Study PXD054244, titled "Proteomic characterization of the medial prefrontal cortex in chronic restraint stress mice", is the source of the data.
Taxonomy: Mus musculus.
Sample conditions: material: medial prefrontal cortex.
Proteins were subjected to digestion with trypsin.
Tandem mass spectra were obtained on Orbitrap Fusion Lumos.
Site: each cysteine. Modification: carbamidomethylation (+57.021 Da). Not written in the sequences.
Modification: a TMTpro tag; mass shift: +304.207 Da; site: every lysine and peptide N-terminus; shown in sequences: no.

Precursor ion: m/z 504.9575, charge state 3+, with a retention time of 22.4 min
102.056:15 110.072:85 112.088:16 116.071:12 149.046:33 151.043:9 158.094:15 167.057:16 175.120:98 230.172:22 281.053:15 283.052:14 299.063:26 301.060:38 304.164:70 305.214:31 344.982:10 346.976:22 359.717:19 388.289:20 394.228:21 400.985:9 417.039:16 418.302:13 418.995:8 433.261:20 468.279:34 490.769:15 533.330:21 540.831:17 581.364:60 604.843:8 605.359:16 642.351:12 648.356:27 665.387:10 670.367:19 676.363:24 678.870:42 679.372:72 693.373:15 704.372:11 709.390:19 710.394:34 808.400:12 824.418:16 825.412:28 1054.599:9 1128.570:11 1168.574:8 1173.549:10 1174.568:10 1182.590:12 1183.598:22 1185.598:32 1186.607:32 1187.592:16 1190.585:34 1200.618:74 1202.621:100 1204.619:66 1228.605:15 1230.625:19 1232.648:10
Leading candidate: IDDKEER (confident, 99%)
PTMs: only the fixed ones | Formula: C52[13C]14H111N13[15N]4O22 | Calculated monoisotopic mass: 1511.8441 Da | Mass error: +4.4 ppm | Intensity explained: 21% | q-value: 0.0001 | Organism: Mus musculus | Observed mass: 1511.851 Da
Fragment ions:
102.056 15 immonium E
110.072 85 ?
112.088 16 immonium R-NH3
116.071 12 ?
149.046 33 ?
151.043 9 ?
158.094 15 y1-NH3
167.057 16 ?
175.120 98 y1
230.172 22 ?
281.053 15 ?
283.052 14 ?
299.063 26 ?
301.060 38 ?
304.164 70 y2
305.214 31 ?
344.982 10 ?
346.976 22 ?
359.717 19 ?
388.289 20 ?
394.228 21 ?
400.985 9 ?
417.039 16 ?
418.302 13 b1
418.995 8 ?
433.261 20 y4++
468.279 34 ?
490.769 15 y5++
533.330 21 b2
540.831 17 b4++
581.364 60 ?
604.843 8 ?
605.359 16 b5++
642.351 12 ?
648.356 27 b3
665.387 10 ?
670.367 19 ?
676.363 24 ?
678.870 42 ?
679.372 72 ?
693.373 15 ?
704.372 11 ?
709.390 19 ?
710.394 34 ?
808.400 12 ?
824.418 16 ?
825.412 28 ?
1054.599 9 ?
1128.570 11 ?
1168.574 8 ?
1173.549 10 ?
1174.568 10 ?
1182.590 12 ?
1183.598 22 ?
1185.598 32 ?
1186.607 32 ?
1187.592 16 ?
1190.585 34 ?
1200.618 74 ?
1202.621 100 ?
1204.619 66 ?
1228.605 15 ?
1230.625 19 ?
1232.648 10 ?